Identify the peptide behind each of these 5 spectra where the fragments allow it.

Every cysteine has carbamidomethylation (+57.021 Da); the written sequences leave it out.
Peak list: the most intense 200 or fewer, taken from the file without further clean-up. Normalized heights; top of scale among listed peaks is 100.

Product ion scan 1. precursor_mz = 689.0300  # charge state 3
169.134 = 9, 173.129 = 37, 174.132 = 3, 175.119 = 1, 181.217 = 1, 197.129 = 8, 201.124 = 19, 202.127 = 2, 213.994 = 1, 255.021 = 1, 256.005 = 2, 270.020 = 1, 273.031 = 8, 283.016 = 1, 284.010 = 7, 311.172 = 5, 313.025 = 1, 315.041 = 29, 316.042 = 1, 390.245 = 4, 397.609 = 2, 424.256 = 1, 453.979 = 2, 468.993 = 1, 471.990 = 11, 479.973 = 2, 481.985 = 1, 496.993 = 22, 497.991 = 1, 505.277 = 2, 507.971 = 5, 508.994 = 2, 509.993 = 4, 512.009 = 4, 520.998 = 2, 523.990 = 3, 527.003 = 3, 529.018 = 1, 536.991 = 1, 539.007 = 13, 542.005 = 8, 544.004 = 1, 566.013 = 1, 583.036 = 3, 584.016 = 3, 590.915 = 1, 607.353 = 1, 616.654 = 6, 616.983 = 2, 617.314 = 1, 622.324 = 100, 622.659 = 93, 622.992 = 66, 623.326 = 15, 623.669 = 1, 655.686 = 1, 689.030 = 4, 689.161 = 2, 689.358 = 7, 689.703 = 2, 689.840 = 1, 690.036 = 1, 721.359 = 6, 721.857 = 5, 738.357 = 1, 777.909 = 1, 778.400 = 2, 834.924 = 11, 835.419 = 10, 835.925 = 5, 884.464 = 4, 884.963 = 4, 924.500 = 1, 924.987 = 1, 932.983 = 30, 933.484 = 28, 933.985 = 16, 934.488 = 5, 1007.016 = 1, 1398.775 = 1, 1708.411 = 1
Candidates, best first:
* TVPVNLSLNQDHLEN[+0.9840]SKR	good
Chemical formula: C87H145N27O31 | Theoretical neutral mass: 2064.0600 Da | Matched intensity: 71% | Source protein: Grainyhead-like protein 2 homolog (GRHL2, Q6ISB3) | Protein's organism: Homo sapiens
Marked peaks: 173.13 is a2; 174.13 is a2 isotope; 175.12 is y1; 201.12 is b2; 202.13 is b2 isotope; 311.17 is PVN internal; 390.25 is y3; 424.26 is PVNL internal; 505.28 is y4; 607.35 is b6-NH3; 622.32 is y16³⁺; 622.66 is y16³⁺ isotope; 622.99 is y16³⁺ 2nd isotope; 623.33 is y16³⁺ 3rd isotope; 689.03 is p³⁺; 689.36 is p³⁺ isotope; 721.36 is y12²⁺; 721.86 is y12²⁺ isotope; 777.91 is y13²⁺; 834.92 is y14²⁺; 835.42 is y14²⁺ isotope; 835.93 is y14²⁺ 2nd isotope; 884.46 is y7; 932.98 is y16²⁺; 933.48 is y16²⁺ isotope; 933.99 is y16²⁺ 2nd isotope; 934.49 is y16²⁺ 3rd isotope

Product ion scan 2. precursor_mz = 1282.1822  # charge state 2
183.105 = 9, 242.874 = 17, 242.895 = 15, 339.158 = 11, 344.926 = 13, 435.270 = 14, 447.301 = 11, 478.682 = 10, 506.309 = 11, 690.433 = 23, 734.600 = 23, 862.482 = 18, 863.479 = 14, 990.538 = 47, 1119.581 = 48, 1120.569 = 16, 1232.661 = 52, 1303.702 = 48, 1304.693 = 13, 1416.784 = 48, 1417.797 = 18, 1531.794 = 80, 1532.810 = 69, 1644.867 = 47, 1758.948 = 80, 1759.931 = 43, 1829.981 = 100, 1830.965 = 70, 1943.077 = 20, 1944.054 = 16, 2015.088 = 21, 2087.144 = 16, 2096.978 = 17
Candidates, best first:
* VNTFSALANIDLALEQGDALALFR selected as M+1	good
Chemical formula: C115H184N30O36 | Theoretical neutral mass: 2561.3490 Da | Matched intensity: 70% | Source protein: Ras GTPase-activating-like protein IQGAP1 (IQGAP1, P46940) | Protein's organism: Homo sapiens
Marked peaks: 435.27 is y3; 506.31 is y4; 690.43 is y6; 862.48 is y8; 863.48 is y8 isotope; 990.54 is y9; 1119.58 is y10; 1232.66 is y11; 1303.70 is y12; 1416.78 is y13; 1417.80 is y13 isotope; 1531.79 is y14; 1532.81 is y14 isotope; 1644.87 is y15; 1758.95 is y16; 1829.98 is y17; 1943.08 is y18

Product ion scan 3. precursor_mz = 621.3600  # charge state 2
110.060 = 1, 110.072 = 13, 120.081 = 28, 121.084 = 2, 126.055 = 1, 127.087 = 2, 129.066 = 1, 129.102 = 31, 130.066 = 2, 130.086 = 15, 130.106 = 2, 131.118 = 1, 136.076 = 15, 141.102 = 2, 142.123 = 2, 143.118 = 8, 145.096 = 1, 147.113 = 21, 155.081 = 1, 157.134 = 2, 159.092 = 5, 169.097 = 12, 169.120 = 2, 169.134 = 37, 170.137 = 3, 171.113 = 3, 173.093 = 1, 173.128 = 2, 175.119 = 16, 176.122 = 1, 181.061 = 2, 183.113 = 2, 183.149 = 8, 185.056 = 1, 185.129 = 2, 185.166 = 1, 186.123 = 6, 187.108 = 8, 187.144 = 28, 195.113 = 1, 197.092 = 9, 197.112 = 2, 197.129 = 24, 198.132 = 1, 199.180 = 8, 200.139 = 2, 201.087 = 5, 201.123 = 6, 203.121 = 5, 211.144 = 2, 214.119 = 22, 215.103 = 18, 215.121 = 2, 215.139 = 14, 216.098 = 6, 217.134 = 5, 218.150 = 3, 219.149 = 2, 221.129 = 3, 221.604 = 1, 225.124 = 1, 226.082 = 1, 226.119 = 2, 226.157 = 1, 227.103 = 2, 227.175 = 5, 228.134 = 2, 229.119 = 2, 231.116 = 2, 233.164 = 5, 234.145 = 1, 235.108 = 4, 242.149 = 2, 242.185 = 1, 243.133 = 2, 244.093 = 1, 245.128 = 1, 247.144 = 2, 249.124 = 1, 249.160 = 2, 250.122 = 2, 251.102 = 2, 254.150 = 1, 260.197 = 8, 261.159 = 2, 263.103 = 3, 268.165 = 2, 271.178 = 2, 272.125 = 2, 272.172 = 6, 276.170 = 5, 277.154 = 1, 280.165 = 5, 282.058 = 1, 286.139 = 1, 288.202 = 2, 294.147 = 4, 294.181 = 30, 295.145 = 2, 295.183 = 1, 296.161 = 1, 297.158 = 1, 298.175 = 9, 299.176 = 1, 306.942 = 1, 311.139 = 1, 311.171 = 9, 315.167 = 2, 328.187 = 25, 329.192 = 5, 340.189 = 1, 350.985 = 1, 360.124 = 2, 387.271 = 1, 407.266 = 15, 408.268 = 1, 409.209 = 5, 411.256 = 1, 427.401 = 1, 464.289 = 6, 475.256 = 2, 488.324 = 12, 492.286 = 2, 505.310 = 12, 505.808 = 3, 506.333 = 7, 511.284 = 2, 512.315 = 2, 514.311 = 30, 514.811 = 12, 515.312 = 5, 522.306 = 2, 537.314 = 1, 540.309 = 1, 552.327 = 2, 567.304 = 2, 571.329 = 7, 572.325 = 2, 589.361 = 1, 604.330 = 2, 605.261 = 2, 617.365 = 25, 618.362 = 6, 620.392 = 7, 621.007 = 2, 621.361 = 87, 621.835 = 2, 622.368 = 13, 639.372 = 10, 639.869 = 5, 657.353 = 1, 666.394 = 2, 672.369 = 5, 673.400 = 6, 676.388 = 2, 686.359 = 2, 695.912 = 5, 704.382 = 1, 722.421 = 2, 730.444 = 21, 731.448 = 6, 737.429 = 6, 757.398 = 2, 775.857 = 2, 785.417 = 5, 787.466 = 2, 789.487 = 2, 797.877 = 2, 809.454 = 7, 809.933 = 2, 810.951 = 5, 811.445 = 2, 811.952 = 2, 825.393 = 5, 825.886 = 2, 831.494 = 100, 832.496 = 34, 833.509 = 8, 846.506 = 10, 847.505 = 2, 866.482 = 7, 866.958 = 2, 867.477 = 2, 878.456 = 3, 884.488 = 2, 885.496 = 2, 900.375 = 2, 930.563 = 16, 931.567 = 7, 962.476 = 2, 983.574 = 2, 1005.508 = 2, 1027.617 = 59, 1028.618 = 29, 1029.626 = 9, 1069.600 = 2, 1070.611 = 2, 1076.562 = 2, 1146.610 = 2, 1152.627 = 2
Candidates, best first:
* VNPVTLETVLR selected as M+1	tentative
* VN[+0.9840]PVTLETVLR	speculative
A deamidated peptide is hard to tell from a heavier isotope of the unmodified one.
Source protein: Unconventional myosin-XIX (MYO19, Q96H55) | Protein's organism: Homo sapiens
Marked peaks for the first candidate: 175.12 is y1; 176.12 is y1 isotope; 186.12 is a2; 197.09 is b2-NH3; 214.12 is b2; 215.12 is b2 isotope; 271.18 is y2-NH3; 280.17 is PVT-H2O internal; 288.20 is y2; 294.15 is b3-NH3; 298.18 is PVT internal; 299.18 is PVT internal isotope; 311.17 is b3; 387.27 is y3; 488.32 is y4; 505.31 is y9-H2O²⁺; 505.81 is y9-H2O²⁺ isotope; 511.28 is b5; 514.31 is y9²⁺; 514.81 is y9²⁺ isotope; 515.31 is y9²⁺ 2nd isotope; 571.33 is y10²⁺; 617.37 is y5; 618.36 is y5 isotope; 730.44 is y6; 731.45 is y6 isotope; 831.49 is y7; 832.50 is y7 isotope; 930.56 is y8; 931.57 is y8 isotope; 1027.62 is y9; 1028.62 is y9 isotope; 1029.63 is y9 2nd isotope

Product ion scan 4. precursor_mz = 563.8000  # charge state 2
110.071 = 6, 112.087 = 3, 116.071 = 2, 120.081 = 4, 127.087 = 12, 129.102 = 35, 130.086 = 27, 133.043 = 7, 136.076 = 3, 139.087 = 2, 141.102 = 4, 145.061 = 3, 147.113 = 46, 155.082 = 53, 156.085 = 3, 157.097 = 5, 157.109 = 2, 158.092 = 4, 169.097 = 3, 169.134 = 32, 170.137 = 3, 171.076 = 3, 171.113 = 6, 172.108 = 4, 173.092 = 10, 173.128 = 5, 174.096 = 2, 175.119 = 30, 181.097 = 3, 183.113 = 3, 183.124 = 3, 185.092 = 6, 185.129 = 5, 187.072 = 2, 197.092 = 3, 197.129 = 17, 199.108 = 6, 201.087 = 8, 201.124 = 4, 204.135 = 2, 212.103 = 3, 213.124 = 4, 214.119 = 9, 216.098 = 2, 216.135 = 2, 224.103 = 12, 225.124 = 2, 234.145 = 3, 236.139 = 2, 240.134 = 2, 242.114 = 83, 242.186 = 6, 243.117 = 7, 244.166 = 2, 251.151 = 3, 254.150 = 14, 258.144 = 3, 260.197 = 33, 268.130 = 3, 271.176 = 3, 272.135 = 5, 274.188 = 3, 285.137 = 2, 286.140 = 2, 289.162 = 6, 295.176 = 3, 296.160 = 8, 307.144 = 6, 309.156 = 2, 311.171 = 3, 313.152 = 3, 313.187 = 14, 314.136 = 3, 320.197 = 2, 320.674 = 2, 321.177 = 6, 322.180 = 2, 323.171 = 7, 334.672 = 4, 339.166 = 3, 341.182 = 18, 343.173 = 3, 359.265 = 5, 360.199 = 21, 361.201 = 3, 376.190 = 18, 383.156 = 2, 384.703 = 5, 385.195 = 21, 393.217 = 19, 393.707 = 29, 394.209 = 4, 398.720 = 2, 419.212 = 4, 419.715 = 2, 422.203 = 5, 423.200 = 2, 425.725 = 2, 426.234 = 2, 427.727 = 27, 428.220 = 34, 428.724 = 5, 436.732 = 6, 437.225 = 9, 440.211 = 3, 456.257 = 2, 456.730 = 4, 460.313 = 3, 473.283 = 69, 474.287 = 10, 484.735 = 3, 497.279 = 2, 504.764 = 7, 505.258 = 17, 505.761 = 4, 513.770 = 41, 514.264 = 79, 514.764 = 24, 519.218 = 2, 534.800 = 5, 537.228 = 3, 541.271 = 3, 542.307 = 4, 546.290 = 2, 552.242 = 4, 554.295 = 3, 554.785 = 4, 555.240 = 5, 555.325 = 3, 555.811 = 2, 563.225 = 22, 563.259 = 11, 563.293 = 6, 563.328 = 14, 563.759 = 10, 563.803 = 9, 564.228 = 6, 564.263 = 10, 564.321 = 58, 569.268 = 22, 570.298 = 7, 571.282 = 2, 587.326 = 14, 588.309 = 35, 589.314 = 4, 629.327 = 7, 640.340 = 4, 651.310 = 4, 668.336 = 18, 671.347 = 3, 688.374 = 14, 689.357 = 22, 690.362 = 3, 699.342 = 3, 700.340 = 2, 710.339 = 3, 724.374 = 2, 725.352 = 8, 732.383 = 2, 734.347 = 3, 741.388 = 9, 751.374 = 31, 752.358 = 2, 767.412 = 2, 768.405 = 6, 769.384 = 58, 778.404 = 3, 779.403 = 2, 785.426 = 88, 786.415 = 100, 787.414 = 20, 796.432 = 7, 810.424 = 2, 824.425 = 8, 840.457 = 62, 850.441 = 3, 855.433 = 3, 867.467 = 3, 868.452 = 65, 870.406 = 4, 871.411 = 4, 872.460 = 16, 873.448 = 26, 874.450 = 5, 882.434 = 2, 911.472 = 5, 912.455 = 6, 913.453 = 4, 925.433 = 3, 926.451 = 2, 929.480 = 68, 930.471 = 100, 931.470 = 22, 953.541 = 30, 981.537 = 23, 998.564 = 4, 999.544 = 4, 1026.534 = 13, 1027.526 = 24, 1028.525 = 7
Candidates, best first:
* VPGSPTNLANR selected as M+1	good
Chemical formula: C47H80N16O16 | Theoretical neutral mass: 1124.5938 Da | Matched intensity: 33% | Source protein: Basement membrane-specific heparan sulfate proteoglycan core protein (HSPG2, P98160) | Protein's organism: Homo sapiens
Marked peaks: 112.09 is imm(R-NH3); 157.11 is y1-H2O; 158.09 is y1-NH3; 169.13 is a2; 170.14 is a2 isotope; 175.12 is y1; 197.13 is b2; 224.10 is PGS-H2O internal; 236.14 is b3-H2O; 242.11 is PGS internal; 243.12 is PGS internal isotope; 254.15 is b3; 268.13 is SPT-H2O internal; 272.14 is y2-NH3; 286.14 is SPT internal; 289.16 is y2; 313.15 is PTN internal; 313.19 is a4; 323.17 is b4-H2O; 339.17 is PGSP internal; 341.18 is b4; 343.17 is y3-NH3; 360.20 is y3; 361.20 is y3 isotope; 384.70 is y7-NH3²⁺; 393.22 is y7²⁺; 426.23 is PTNL internal; 427.73 is y8-H2O²⁺; 428.22 is y8-NH3²⁺; 428.72 is y8-NH3²⁺ isotope; 436.73 is y8²⁺; 440.21 is PGSPT internal; 456.26 is y4-NH3; 456.73 is y9-NH3²⁺; 473.28 is y4; 474.29 is y4 isotope; 504.76 is y10-H2O²⁺; 505.26 is y10-NH3²⁺; 505.76 is y10-NH3²⁺ isotope; 513.77 is y10²⁺; 554.30 is p-H2O²⁺; 570.30 is y5-NH3; 587.33 is y5; 671.35 is y6-NH3; 688.37 is y6; 767.41 is y7-H2O; 768.41 is y7-NH3; 785.43 is y7; 855.43 is y8-NH3; 872.46 is y8; 911.47 is y9-H2O; 912.46 is y9-NH3; 913.45 is y9-NH3 isotope; 929.48 is y9; 1026.53 is y10

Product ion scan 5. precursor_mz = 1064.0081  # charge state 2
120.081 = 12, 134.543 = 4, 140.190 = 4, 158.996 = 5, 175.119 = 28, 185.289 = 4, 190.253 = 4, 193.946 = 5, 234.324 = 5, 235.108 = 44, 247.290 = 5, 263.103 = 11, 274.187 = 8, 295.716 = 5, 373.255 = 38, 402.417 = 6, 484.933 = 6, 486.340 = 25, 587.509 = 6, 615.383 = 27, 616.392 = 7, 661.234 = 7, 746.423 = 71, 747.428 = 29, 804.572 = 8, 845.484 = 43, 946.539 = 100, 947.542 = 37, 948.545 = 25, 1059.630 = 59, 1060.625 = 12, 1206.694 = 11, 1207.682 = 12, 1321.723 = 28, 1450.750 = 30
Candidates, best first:
* DFGNNEEDFLTVMEIVVR	firm
Chemical formula: C93H143N23O32S | Theoretical neutral mass: 2125.9990 Da | Matched intensity: 88% | Source protein: Putative serine/threonine-protein phosphatase 4 regulatory subunit 1-like (PPP4R1L, Q9P1A2) | Protein's organism: Homo sapiens
Marked peaks: 120.08 is imm(F); 175.12 is y1; 235.11 is a2; 263.10 is b2; 274.19 is y2; 373.26 is y3; 486.34 is y4; 615.38 is y5; 616.39 is y5 isotope; 746.42 is y6; 747.43 is y6 isotope; 845.48 is y7; 946.54 is y8; 947.54 is y8 isotope; 948.55 is y8 2nd isotope; 1059.63 is y9; 1060.63 is y9 isotope; 1206.69 is y10; 1321.72 is y11; 1450.75 is y12

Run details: This sample is of Homo sapiens origin. The sample was digested using trypsin. Fragmentation: HCD.